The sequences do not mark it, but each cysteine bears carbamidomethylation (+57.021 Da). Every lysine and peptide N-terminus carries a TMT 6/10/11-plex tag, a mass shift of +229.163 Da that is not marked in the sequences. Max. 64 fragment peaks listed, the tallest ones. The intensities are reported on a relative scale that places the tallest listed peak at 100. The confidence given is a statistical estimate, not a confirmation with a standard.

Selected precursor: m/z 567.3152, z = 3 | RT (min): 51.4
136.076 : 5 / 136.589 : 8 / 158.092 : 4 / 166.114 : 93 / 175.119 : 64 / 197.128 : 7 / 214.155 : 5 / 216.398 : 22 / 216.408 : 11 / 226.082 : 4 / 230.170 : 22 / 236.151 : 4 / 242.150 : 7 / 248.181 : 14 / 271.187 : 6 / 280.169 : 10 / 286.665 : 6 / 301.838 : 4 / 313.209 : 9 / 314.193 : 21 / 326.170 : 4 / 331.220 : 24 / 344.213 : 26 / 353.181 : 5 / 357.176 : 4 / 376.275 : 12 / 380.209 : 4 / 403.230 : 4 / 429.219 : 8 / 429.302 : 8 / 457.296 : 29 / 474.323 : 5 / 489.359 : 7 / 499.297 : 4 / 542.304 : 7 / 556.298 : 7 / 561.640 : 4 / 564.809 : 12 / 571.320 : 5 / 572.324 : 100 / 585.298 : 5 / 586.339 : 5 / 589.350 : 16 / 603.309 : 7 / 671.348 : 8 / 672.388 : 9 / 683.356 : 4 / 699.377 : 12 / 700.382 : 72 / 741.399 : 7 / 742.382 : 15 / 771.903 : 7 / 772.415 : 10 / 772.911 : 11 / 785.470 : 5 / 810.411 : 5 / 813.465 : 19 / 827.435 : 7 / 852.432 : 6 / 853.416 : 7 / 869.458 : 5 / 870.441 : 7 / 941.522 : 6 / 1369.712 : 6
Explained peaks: 158.09 y1-NH3, 166.11 y2 2+, 175.12 y1, 214.16 internal QL-CO, 230.17 tag ion, 242.15 internal QL, 280.17 y4 2+, 313.21 y2-H2O, 314.19 y2-NH3, 331.22 y2, 344.21 b1, 357.18 internal LDQ, 380.21 y6 2+, 429.22 y3-NH3, 429.30 a2, 457.30 b2, 542.30 y4-NH3, 556.30 y9-NH3 2+, 561.64 prec-NH3 3+, 564.81 y9 2+, 572.32 b3, 671.35 y5-NH3, 672.39 a4, 683.36 b4-NH3, 700.38 b4, 741.40 y6-H2O, 742.38 y6-NH3, 785.47 a5, 813.47 b5, 869.46 y7-H2O, 870.44 y7-NH3, 941.52 b6, 1369.71 b10
ID: NLDQLQAEIDRR (prob. 0.99)
Calculated monoisotopic mass: 1698.9216 Da | Intensity explained: 73% | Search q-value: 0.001 | From protein: Hemocyanin type 2 (A0A7R6MNQ8) | Order taken from the database: A7-E8, I9-D10

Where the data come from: Species: Haliotis discus hannai. Recorded for this sample: run type: fraction series; material: cerebral ganglion; time of day: 00:00 (group D) and 12:00 (group L) mixed in TMT set. Digestion protease: trypsin. Acquisition: HCD on LTQ FT.